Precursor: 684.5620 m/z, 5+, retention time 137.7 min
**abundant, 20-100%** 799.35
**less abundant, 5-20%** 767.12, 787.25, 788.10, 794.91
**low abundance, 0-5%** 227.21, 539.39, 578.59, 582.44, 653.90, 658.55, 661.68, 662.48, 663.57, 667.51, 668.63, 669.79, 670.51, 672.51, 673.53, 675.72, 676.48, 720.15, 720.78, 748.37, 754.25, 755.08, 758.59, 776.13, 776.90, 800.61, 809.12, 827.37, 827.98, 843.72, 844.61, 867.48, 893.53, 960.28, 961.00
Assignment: IIEGEPN(deam)LKVPGN(deam)VTAVLGETLKVPC(cam)HFPC(cam)K (40%)
Peak labels: none

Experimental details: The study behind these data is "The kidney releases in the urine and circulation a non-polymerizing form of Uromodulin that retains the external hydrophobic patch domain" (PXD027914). Species of origin: Homo sapiens. Sample conditions: method: Orbitrap Fusion Lumos, trypsin digest, CID. Digested with trypsin. These are CID spectra. The fragment scans are low resolution (about ±0.5 m/z).